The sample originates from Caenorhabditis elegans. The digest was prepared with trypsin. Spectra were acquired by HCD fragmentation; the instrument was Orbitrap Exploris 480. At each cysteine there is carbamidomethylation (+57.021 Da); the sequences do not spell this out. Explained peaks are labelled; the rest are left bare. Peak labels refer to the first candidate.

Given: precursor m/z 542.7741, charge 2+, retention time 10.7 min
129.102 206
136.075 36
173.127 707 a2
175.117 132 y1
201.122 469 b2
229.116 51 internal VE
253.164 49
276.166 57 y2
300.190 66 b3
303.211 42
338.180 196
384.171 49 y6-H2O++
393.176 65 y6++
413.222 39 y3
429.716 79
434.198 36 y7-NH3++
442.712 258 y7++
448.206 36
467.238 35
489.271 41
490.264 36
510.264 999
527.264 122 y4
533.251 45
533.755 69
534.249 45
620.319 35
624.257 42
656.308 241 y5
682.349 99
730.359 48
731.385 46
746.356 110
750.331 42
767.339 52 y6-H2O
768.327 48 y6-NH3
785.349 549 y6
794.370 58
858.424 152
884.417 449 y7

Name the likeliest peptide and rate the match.
SLVEENHTR
Confidence: high, 99%

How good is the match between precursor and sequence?
Compared with the calculated m/z (542.7727), the error amounts to +2.5 ppm.

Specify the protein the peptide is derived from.
Mediator of RNA polymerase II transcription subunit 23 (sur-2, Q10669), residues 35 to 43.

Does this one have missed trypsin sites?
None.